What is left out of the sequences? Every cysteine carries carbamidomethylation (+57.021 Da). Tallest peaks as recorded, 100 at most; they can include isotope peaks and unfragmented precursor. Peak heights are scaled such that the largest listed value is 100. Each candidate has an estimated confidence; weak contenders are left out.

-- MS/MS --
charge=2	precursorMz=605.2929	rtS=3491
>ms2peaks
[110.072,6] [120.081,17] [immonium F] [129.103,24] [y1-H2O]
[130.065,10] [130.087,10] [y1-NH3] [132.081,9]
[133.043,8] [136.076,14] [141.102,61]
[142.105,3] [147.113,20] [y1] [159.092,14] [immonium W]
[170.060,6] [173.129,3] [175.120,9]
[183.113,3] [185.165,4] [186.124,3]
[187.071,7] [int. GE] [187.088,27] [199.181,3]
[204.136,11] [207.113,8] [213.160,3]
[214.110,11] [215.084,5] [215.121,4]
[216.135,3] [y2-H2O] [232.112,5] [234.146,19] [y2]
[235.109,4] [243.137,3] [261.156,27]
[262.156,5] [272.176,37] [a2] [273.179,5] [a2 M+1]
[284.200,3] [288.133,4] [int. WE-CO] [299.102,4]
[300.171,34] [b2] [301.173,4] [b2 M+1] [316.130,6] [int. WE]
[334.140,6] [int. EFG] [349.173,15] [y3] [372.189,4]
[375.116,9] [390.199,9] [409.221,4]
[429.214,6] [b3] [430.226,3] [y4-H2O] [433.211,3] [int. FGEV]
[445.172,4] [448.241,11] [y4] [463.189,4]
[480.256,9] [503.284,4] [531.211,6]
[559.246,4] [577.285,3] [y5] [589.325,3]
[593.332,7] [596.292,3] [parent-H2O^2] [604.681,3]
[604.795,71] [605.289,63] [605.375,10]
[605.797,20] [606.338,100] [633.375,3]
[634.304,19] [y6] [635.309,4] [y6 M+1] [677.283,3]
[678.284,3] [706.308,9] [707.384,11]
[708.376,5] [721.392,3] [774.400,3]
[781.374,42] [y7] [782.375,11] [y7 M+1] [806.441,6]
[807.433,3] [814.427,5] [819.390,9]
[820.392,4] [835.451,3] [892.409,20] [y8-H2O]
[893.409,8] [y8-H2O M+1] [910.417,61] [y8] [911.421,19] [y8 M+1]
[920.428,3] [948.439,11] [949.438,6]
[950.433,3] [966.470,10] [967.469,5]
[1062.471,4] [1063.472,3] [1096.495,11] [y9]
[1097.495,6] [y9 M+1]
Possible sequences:
1. LWEFGEVDSK - 0.99
Mods: none; Theoretical neutral mass: 1208.5714 Da; Share of listed intensity explained: 39%; Cleavages seen: 9 of 9; Protein match: Ependymin-like 1 (epdl1, F1RA32); Location: 63-72; Protein's organism: Danio rerio; Stretches of unproven order: none

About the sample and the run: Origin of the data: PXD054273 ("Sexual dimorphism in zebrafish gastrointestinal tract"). The material is from Danio rerio. Experimental condition: material: gastrointestinal tract. Proteolytic enzyme: trypsin. Instrument: Q Exactive HF (fragmentation by HCD).